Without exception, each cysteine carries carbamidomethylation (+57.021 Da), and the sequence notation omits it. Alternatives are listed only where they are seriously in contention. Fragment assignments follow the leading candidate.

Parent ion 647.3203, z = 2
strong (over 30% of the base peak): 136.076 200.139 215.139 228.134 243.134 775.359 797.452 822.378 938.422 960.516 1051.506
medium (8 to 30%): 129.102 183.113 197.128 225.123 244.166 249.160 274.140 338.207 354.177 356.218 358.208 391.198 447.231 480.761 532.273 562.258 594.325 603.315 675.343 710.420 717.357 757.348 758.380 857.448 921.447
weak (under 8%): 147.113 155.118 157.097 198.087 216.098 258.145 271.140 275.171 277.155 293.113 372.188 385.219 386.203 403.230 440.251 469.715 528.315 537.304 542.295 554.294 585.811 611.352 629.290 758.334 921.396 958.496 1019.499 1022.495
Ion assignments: 147.11 [y1 +K], 275.17 [y2 +Q], 403.23 [y3 +Q], 532.27 [y4 +E], 775.36 [y6 +EN], 938.42 [y7 +Y], 469.72 [y7²⁺], 1051.51 [y8 +L], 243.13 [b2 +EL], 356.22 [b3 +L], 129.10 [y1-H2O], 258.15 [y2-NH3], 385.22 [y3-H2O], 386.20 [y3-NH3], 629.29 [y5-NH3], 757.35 [y6-H2O], 758.33 [y6-NH3], 921.40 [y7-NH3], 225.12 [b2-H2O], 338.21 [b3-H2O], 215.14 [a2], 136.08 [imm(Y)]
Possible identities:
1) ELLYENEQQK	0.99
Mods: none; Molecular formula: C56H88N14O21; Calculated mass: 1292.6248 Da; Matched intensity: 41%; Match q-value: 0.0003; From protein: Periplasmic protein (SMUL_3276, A0AA86ARE8); Position in protein: 111-120; Taxon: Sulfurospirillum multivorans; Precursor neutral mass: 1292.626 Da

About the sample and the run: The study's record names Sulfurospirillum multivorans and Sulfurospirillum cavolei NBRC 109482. Conditions of this sample: material: cells; extract: crude extract, short SDS gel cleanup. Enzyme: trypsin. Setup: Orbitrap Fusion, HCD.